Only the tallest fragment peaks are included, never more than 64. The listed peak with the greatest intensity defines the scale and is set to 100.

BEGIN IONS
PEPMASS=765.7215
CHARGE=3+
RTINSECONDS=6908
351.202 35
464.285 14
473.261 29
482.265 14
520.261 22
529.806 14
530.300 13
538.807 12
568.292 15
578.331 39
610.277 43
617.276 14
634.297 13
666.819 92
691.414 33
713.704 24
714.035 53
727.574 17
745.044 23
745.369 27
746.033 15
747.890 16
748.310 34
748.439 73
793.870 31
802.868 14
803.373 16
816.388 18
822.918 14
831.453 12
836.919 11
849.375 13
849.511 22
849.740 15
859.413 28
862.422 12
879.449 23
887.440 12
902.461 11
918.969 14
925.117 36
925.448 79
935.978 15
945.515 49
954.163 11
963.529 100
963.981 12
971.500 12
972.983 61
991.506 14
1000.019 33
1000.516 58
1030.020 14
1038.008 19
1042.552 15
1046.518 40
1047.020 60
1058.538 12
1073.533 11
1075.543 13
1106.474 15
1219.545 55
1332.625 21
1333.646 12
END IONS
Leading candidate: FMGALNMPDELINTGINIFGK
ID confidence: high
Cleavages seen: 10 of 20; Order not fixed by the main ion series: F1-L5, M7-E10, N13-T14, F19-K21
Identified fragments:
| m/z | ion |
|---|---|
| 963.529 | y9 |
| 748.439 | y7 |
| 1000.516 | y19-NH3++ |
| 1219.545 | b11 |
| 945.515 | y9-H2O |
| 578.331 | y5 |
| 351.202 | y3 |
| 748.310 | b7-NH3 |
| 1000.019 | y19-H2O++ |
| 691.414 | y6 |
| 473.261 | y9-H2O++ |
| 879.449 | y16-H2O++ |
| 520.261 | b5 |
| 1332.625 | b12 |
| 1106.474 | b10 |
| 935.978 | y17-H2O++ |
| 568.292 | internal PDELI |
| 822.918 | y15-NH3++ |
| 464.285 | y4 |
| 617.276 | b6-NH3 |
| 529.806 | y10-H2O++ |
| 482.265 | y9++ |
| 530.300 | y10-NH3++ |
| 634.297 | b6 |
| 971.500 | y18-H2O++ |
| 538.807 | y10++ |

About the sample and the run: Chemoautotrophic acid mine drainage biofilms grown in laboratory bioreactors with (15NH4)2SO4 as nitrogen source; whole-cell protein extract digested and analysed by LC-MS/MS on an LTQ Orbitrap Velos with Orbitrap MS2. Sample conditions: organism: acid mine drainage microbial community; material: biofilm; time: time point 0; setting: laboratory bioreactor, 40 °C, aerobic. Protein cleavage by trypsin. Instrument: LTQ Orbitrap Velos (fragmentation by CID).